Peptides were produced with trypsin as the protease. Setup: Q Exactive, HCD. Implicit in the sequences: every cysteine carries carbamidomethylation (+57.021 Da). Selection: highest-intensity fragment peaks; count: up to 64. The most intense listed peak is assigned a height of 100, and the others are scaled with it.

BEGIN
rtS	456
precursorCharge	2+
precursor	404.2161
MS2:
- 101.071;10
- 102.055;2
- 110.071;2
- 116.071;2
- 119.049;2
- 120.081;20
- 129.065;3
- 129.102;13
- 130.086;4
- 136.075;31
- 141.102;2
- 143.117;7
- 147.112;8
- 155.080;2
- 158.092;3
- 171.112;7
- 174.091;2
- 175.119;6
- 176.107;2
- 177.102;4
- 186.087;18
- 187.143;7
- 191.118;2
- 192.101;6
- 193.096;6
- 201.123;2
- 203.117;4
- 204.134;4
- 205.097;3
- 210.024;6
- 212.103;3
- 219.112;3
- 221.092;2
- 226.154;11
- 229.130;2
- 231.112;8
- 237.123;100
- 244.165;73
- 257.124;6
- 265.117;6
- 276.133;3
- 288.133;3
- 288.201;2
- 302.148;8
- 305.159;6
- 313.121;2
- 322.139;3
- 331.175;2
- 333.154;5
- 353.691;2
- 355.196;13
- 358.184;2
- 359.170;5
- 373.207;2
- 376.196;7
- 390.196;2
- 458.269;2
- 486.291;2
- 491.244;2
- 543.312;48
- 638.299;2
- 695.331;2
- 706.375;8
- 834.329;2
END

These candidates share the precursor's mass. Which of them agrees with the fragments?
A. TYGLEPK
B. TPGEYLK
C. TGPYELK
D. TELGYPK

The answer is A. b and y ions that find a matching peak: 9 for A, 3 for B, 3 for C and 4 for D.

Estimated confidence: 99%
Peak annotations: {"102.055": "immonium E", "129.102": "y1-H2O", "130.086": "y1-NH3", "136.075": "immonium Y", "143.117": "int(GL-CO)", "147.112": "y1", "171.112": "int(GL)", "193.096": "int(YG-CO)", "221.092": "int(YG)", "226.154": "y2-H2O", "237.123": "a2", "244.165": "y2", "265.117": "b2", "322.139": "b3", "353.691": "y6++", "355.196": "y3-H2O", "373.207": "y3", "486.291": "y4", "543.312": "y5", "706.375": "y6"}